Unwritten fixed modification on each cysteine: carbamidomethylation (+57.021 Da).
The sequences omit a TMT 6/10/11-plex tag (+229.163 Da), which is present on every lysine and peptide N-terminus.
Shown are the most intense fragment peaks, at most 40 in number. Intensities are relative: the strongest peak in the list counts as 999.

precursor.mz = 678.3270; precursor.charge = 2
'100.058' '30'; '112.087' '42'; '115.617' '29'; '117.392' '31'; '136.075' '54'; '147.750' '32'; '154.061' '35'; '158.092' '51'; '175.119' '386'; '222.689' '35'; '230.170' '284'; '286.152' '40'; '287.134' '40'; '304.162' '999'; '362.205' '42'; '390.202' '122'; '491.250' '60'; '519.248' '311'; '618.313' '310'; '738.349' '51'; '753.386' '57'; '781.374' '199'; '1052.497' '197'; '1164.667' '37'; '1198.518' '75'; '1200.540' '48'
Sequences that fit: {"CEVYVGDER": 0.99}
Modifications: only the fixed ones; Formula: C54[13C]4H91N14[15N]O20S; Calculated mass: 1354.6390 Da; Mass error: +0.3 ppm; Bonds covered: 6 of 8; Source protein: Cyclin-G-associated kinase (GAK, O14976); Organism: Homo sapiens; Precursor neutral mass: 1354.639 Da; Peptide ends: one end was not made by the enzyme
Identified fragments:
* 112.087 = imm R-NH3
* 136.075 = imm Y
* 158.092 = y1-NH3
* 175.119 = y1
* 230.170 = cleaved tag
* 286.152 = y2-H2O
* 287.134 = y2-NH3
* 304.162 = y2
* 362.205 = a1
* 390.202 = b1
* 491.250 = a2
* 519.248 = b2
* 618.313 = b3
* 738.349 = y6
* 753.386 = a4
* 781.374 = b4
* 1052.497 = b7

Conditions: The material is from Homo sapiens. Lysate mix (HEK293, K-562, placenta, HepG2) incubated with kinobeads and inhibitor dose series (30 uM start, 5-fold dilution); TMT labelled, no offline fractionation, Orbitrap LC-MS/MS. Sample details: material: lysate mix of HEK293, K-562, HepG2 cells and placenta; method: kinobeads pull-down, TMT labelled. Proteins were subjected to digestion with trypsin.